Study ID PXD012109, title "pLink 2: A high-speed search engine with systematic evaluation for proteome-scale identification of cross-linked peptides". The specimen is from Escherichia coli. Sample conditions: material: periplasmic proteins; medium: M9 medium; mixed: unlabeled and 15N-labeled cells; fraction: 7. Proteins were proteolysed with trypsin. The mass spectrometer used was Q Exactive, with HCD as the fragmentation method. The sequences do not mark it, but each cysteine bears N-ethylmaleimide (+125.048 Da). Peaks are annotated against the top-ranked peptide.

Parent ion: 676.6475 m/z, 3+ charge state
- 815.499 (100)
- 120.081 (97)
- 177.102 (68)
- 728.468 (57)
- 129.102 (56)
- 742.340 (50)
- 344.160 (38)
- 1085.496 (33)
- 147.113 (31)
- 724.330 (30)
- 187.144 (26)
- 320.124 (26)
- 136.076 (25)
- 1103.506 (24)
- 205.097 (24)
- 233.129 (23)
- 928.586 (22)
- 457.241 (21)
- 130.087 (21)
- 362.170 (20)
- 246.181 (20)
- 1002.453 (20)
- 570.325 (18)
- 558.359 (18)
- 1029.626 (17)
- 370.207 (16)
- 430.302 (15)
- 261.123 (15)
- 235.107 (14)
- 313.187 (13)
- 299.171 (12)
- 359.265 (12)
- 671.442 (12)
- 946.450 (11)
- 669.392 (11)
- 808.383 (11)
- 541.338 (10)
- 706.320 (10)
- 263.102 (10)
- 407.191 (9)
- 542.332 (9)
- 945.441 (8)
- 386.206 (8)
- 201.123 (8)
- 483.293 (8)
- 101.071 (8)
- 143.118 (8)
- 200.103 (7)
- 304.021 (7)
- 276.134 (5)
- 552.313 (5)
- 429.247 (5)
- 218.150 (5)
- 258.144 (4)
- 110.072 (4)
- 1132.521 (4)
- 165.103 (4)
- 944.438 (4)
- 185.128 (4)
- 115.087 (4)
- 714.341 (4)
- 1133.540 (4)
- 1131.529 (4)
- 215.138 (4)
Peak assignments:
147.113: y1 +K
218.150: y2 +A
944.438: y10
205.097: b2 +GF
320.124: b3 +D
129.102: y1-H2O
130.087: y1-NH3
201.123: y2-NH3
177.102: a2
101.071: immonium Q
110.072: immonium H
120.081: immonium F
Potential peptides: {"GFDFGVFQWHADGSSTAAK": "high, 90%"}
Theoretical neutral mass: 2026.9173 Da
Backbone bonds with an ion: 5 of 18
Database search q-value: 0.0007
Taxon: Escherichia coli
Measured neutral mass: 2026.921 Da
Stretches of unproven order: G1-F2, F4-W9, H10-A17